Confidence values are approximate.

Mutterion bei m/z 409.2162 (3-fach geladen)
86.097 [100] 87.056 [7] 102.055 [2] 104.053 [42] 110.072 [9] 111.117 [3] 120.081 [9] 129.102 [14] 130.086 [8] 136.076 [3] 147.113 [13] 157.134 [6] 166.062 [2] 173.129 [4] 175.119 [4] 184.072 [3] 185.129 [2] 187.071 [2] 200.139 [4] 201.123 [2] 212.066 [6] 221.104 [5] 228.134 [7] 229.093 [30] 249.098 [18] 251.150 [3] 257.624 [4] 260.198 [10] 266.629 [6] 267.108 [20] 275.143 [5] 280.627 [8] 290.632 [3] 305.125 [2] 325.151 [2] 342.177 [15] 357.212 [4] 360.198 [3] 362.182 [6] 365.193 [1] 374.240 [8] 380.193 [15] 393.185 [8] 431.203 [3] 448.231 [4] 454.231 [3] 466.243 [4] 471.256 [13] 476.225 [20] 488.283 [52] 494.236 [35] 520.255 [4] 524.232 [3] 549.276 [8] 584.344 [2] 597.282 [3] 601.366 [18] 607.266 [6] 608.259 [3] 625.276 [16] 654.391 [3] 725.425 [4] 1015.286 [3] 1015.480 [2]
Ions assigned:
m/z 147.113: y1 +K
m/z 260.198: y2 +L
m/z 374.240: y3 +N
m/z 488.283: y4 +N
m/z 601.366: y5 +L
m/z 267.108: b2 +EH
m/z 380.193: b3 +L
m/z 494.236: b4 +N
m/z 625.276: b5 +M
m/z 129.102: y1-H2O
m/z 130.086: y1-NH3
m/z 357.212: y3-NH3
m/z 471.256: y4-NH3
m/z 584.344: y5-NH3
m/z 249.098: b2-H2O
m/z 362.182: b3-H2O
m/z 476.225: b4-H2O
m/z 607.266: b5-H2O
m/z 102.055: a1
m/z 466.243: a4
m/z 597.282: a5
m/z 200.139: int. LN-CO
m/z 228.134: int. LN
m/z 229.093: int. NN
m/z 251.150: int. HL
m/z 342.177: int. LNN
m/z 365.193: int. HLN
m/z 86.097: imm L/I
m/z 87.056: imm N
m/z 104.053: imm M
m/z 110.072: imm H
Candidate: EHLNMLNNLK
Confidence: confident, 99%
Next best: none in contention
Mods: none; Chemical formula: C52H88N16O16S; Precursor mass error: -1.4 ppm; Share of listed intensity explained: 79%; Cleavages seen: 8 of 9; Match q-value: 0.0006; Protein match: Sec translocon accessory complex subunit YajC (CCNA_02071, A0A0H3CB17)

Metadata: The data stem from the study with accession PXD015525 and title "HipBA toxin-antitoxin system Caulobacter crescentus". The sample originates from Caulobacter vibrioides NA1000. Sample details: strain: NA1000; material: cells; genotype: wild type; time: exponential phase; medium: PYE; extract: SCX fraction, IMAC phosphopeptide enrichment. The enzyme used for digestion was trypsin. Tandem mass spectra were obtained on Q Exactive by means of HCD fragmentation.